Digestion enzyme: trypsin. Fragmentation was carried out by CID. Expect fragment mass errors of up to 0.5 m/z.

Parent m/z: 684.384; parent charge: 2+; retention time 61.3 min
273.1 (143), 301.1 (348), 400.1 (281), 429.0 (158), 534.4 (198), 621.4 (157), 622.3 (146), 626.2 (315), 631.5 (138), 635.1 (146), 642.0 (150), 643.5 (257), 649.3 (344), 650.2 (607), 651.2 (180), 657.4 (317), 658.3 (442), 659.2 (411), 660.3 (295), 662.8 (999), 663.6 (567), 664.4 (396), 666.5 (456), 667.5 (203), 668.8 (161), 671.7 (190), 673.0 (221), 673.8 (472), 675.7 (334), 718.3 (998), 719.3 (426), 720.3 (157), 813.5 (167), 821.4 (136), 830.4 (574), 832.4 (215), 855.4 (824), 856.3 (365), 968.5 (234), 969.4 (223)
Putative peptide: [Carbamidomethyl]-GWVIHPLGLYR
Certainty: 55%
Close rivals: other (prob. 45%)
Neutral mass: 1366.753 Da
Marked peaks: 273.1: a2+, 301.1: b2+, 400.1: b3+, 534.4: y9++, 621.4: y5+, 650.2: b5+, 651.2: b5+ isotope, 718.3: y6+, 719.3: y6+ isotope, 832.4: a7+, 855.4: y7+, 856.3: y7+ isotope, 968.5: y8+